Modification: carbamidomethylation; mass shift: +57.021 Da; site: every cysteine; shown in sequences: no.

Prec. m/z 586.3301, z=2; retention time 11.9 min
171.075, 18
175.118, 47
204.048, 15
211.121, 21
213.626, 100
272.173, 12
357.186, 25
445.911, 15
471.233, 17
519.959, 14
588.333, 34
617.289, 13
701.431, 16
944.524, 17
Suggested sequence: ARQDSLTKPR [fairly confident, 90%]
Molecular formula: C48H86N18O16
Calculated monoisotopic mass: 1170.6469 Da
Explained intensity: 36%
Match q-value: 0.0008
Taxon: Mycobacterium tuberculosis
Peak identities:
ion	m/z
y1	175.118
b2-NH3	211.121
b4	471.233
y8	944.524
y6	701.431
y2	272.173

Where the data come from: Origin (species): Mycobacterium tuberculosis. Sample details: material: cells; medium: Middlebrook 7H9 with OADC; extract: whole-cell lysate, in-gel trypsin digest. Protease used: trypsin. Measured on Q Exactive.